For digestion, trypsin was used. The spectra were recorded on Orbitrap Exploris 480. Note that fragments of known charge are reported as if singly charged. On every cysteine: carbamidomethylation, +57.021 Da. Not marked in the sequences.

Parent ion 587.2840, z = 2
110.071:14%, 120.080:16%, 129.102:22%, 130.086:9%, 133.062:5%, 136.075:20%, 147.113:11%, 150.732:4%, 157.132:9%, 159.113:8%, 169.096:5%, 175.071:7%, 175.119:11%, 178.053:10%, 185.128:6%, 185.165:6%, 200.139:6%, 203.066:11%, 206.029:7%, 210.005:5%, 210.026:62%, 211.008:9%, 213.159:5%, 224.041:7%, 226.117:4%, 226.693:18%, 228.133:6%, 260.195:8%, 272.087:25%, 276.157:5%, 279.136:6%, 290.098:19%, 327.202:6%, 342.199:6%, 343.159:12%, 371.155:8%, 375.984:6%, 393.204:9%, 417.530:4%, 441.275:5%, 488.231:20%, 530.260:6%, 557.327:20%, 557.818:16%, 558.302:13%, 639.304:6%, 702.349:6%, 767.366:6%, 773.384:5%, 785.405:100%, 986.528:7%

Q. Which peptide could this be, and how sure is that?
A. SDSVPSLPDEK
Confidence: near certain, 99%
Next best: none in contention

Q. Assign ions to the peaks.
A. y1-H2O+ (129.102), y1-NH3+ (130.086), y1+ (147.113), a2+ (175.071), b2+ (203.066), b3-H2O+ (272.087), y2+ (276.157), b3+ (290.098), b4-H2O+ (371.155), y7++ (393.204), y4+ (488.231), y7+ (785.405)

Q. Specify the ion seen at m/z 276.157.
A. The ion y2+ accounts for m/z 276.157: the last 2 residues (EK), charge 1+.

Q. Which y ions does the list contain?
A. y1, y2, y4 and y7.